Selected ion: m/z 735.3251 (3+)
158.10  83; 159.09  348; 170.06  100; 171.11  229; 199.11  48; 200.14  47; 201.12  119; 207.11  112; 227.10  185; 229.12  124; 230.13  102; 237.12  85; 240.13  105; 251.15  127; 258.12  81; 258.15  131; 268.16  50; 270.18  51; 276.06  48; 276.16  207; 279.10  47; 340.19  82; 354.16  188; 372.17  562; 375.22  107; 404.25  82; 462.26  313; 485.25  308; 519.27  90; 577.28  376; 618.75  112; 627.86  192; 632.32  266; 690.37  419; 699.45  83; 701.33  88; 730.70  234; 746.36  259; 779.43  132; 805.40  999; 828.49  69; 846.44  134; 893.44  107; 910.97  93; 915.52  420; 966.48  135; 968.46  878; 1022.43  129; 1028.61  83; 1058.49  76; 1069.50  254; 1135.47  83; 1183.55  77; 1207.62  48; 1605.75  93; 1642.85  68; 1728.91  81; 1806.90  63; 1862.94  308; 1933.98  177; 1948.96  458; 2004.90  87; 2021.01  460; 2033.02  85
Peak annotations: 276.16 y2, 375.22 y3, 462.26 y4, 577.28 y5, 690.37 y6, 805.40 y7, 968.46 y8, 1069.50 y9, 1183.55 y10, 372.17 b3, 485.25 b4, 632.32 b5, 746.36 b6, 1135.47 b9, 258.15 y2-H2O, 354.16 b3-H2O, 207.11 a2, 201.12 int. DL-CO, 229.12 int. DL, 251.15 int. HL, 276.06 int. C(cam)D, 279.10 int. YD
Assignment: SFHLFNC(cam)DNTYDLDSVEK, probability 0.99
Calculated monoisotopic mass: 2202.9528 Da
Precursor mass error: +0.3 ppm
Bond coverage: 13 of 17
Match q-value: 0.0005
Neutral mass: 2202.953 Da

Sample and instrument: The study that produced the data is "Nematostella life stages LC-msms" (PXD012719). The biological material was derived from Nematostella vectensis. Digestion of the proteins employed trypsin. Tandem mass spectra were obtained on Q Exactive. Note that fragments of known charge are reported as if singly charged.